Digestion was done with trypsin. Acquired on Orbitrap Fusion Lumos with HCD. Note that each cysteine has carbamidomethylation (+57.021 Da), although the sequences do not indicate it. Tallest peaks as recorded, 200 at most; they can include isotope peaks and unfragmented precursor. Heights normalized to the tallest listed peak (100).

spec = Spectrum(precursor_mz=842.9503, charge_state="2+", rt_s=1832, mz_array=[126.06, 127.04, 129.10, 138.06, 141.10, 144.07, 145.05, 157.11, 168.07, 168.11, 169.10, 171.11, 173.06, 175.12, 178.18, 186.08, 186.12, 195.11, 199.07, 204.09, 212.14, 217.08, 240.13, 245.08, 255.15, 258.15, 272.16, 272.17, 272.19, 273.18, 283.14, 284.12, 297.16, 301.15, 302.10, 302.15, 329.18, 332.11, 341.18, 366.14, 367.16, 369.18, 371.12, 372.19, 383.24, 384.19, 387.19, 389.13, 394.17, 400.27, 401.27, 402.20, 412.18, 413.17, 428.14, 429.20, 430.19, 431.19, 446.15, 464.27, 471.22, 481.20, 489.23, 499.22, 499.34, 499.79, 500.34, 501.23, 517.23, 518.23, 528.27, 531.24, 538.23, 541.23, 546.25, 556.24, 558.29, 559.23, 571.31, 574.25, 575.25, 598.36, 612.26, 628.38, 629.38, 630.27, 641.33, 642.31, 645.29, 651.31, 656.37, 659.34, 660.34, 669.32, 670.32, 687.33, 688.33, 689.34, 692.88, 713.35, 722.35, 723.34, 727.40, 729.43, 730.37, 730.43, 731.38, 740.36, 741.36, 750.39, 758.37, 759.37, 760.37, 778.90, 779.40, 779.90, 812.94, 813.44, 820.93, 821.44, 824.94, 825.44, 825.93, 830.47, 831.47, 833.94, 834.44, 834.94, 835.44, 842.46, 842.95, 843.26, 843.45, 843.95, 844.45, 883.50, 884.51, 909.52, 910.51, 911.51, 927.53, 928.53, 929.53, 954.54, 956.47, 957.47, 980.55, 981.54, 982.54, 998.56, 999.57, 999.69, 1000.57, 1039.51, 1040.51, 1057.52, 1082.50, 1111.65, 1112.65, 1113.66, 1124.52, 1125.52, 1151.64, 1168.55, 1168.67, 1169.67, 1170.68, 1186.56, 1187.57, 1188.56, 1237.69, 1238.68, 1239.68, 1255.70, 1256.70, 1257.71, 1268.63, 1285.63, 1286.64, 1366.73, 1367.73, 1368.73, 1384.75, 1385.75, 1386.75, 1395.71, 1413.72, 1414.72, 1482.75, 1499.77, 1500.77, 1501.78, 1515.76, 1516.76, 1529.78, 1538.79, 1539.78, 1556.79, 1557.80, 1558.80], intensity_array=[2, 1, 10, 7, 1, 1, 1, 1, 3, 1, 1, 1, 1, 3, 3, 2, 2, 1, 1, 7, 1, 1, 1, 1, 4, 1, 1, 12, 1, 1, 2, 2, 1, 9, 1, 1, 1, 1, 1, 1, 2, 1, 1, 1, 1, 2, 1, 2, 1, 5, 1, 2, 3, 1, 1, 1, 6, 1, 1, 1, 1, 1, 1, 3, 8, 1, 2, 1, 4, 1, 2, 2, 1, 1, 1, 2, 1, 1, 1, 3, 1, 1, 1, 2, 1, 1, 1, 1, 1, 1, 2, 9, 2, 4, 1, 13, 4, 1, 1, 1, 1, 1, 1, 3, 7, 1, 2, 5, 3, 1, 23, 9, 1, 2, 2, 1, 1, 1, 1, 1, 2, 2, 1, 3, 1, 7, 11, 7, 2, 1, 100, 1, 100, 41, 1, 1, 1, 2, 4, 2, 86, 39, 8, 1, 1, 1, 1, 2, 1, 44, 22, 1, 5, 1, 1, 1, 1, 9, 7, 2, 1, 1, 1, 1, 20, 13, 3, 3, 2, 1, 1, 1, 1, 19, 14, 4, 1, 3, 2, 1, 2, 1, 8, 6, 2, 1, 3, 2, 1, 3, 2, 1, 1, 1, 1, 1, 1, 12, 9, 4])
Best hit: KGDESGLAPTTEVKPR
Chance of being right: 0.99
Modified residues: none; Molecular formula: C71H121N21O26; Theoretical neutral mass: 1683.8792 Da; Precursor neutral mass: 1683.886 Da; Termini: one end was not made by the enzyme; Residues the ladder does not order: none
Identified fragments: p++ isotope 843.45, p++ 842.95, y8 927.53, y9 998.56, p++ 2nd isotope 843.95, y8 isotope 928.53, b8 758.37, y9 isotope 999.57, y11 1168.67, y12 1255.70, y12 isotope 1256.70, b7 687.33, y11 isotope 1169.67, y2 272.17, y15 1556.79, p-NH3++ 834.44, y15 isotope 1557.80, y10 1111.65, a7 659.34, b8 isotope 759.37, b3 301.15, y13 1384.75, y4 499.34, y8 2nd isotope 929.53, a8 730.37, p-H2O++ 833.94, p-NH3++ isotope 834.94, y10 isotope 1112.65, y13 isotope 1385.75, b4 430.19, b8-H2O 740.36, y3 400.27, y9 2nd isotope 1000.57, b7 isotope 688.33, y8-NH3 910.51, y12 2nd isotope 1257.71, y2-NH3 255.15, b5 517.23, y15 2nd isotope 1558.80, b7-H2O 669.32, y6 729.43, b6 574.25, y14 1499.77, b4-H2O 412.18, y11 2nd isotope 1170.68, b12 1186.56, b5-H2O 499.22, b8-H2O isotope 741.36, y7 830.47, y1 175.12, b13 1285.63, b14 1413.72, y8-H2O 909.52, a8 isotope 731.38, p-NH3++ 2nd isotope 835.44, a7 isotope 660.34, y5 628.38, b6-H2O 556.24, y14 isotope 1500.77, b14 isotope 1414.72, a4 402.20, b12 isotope 1187.57, y9-NH3 981.54, y13 2nd isotope 1386.75, b3-H2O 283.14, int PTTEVK 656.37, int GDES 389.13, b2 186.12, y15++ isotope 779.40, y4 isotope 500.34, y15++ 778.90, y8-NH3 isotope 911.51, b3-NH3 284.12, b13 isotope 1286.64, y13-H2O isotope 1367.73, y10 2nd isotope 1113.66, int PTTEV 528.27, p++ 3rd isotope 844.45, y7 isotope 831.47, int SGL 258.15, int ES 217.08, y9-NH3 isotope 982.54, int PTTE 429.20, y13-H2O 1366.73, a5 489.23, y12-NH3 1238.68, int DE 245.08, int SGL-H2O 240.13, b8 2nd isotope 760.37, y3-NH3 383.24, y12-H2O 1237.69, b5 isotope 518.23, b3 isotope 302.15, y2 isotope 273.18, y9-H2O 980.55, y14 2nd isotope 1501.78, int GL 171.11, y8++ 464.27, int GDE 302.10, b2-NH3 169.10, b6 isotope 575.25, y11-NH3 1151.64, y15-H2O isotope 1539.78, y13++ 692.88, y6 isotope 730.43, b10 956.47, int GD 173.06, b12-H2O 1168.55, y3 isotope 401.27, y14++ 750.39, b4-NH3 413.17, b14-H2O 1395.71, y12-NH3 isotope 1239.68, int SGLA 329.18, y15++ 2nd isotope 779.90, y14-NH3 1482.75, b2-H2O 168.11, y1-H2O 157.11, y9++ 499.79, b11 1057.52, b4 isotope 431.19, int ESGL 387.19, b10 isotope 957.47, y13-H2O 2nd isotope 1368.73, int ES-H2O 199.07, a6 546.25, int DES 332.11, y5 isotope 629.38, b7 2nd isotope 689.34, b11-H2O isotope 1040.51, y15-H2O 1538.79, b11-H2O 1039.51